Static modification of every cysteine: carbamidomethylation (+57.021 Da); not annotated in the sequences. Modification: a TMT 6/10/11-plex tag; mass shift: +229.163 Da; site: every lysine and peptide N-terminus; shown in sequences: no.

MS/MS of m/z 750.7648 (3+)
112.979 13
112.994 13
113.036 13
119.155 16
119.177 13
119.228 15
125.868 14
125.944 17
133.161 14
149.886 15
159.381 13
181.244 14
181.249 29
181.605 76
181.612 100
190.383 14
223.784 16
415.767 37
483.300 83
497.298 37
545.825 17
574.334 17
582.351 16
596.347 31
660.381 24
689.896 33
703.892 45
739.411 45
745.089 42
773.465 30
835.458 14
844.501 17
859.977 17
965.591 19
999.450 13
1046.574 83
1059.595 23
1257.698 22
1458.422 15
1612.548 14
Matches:
  KENYPTSQAIGAPLFR	confident, 99%
Modifications: only the fixed ones
Calculated mass: 2249.2574 Da
Precursor mass error: +6.7 ppm
Share of listed intensity explained: 35%
Bond coverage: 8 of 15
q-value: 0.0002
Annotated peaks:
415.767,b3++
497.298,b4++
545.825,b5++
596.347,b6++
660.381,y6
703.892,b8++
739.411,b9++
745.089,precursor-NH3+++
773.465,y7
844.501,y8
859.977,b12++
1059.595,y10
1257.698,y12

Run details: Sample organism: Escherichia coli. Sample conditions: strain: DH5-alpha; material: cell lysate digest; medium: LB broth. enzyme=trypsin. Mass spectrometer: Orbitrap Fusion. Fragmentation method: HCD.